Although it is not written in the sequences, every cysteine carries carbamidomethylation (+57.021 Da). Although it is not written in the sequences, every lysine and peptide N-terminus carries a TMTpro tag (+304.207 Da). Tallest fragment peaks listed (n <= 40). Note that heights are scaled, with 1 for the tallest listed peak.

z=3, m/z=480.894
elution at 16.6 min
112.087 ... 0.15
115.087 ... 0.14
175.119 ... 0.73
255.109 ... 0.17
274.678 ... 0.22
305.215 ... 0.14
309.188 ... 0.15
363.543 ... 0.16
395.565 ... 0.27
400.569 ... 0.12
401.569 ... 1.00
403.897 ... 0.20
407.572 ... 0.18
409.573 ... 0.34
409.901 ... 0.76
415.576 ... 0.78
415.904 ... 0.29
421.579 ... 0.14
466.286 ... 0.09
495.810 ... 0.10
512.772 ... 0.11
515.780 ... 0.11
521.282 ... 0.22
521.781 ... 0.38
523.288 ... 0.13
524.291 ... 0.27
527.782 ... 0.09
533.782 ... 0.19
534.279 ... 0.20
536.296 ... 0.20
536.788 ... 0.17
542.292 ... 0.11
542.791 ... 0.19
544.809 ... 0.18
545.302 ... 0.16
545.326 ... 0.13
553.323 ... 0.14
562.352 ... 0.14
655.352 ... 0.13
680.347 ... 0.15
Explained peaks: 175.119 [y1] | 274.678 [b2^2] | 309.188 [b3-H3PO4^2] | 112.087 [Imm-R-NH3] | 305.215 [tag ion]
Proposed sequence: SRS[+79.9663]LS[+79.9663]RDR (0.40); else S[+79.9663]RSLS[+79.9663]RDR (0.35); else S[+79.9663]RS[+79.9663]LSRDR (0.15)
From protein: Serine/arginine-rich splicing factor 3 (SRSF3, P84103); Species: Homo sapiens; Measured neutral mass: 1439.660 Da

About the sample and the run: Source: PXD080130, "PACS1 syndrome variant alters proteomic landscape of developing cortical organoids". Organism(s): Homo sapiens. Experimental condition: material: cortical organoids. Cleaved with trypsin. The instrument was Orbitrap Fusion Lumos, and the fragmentation method was HCD.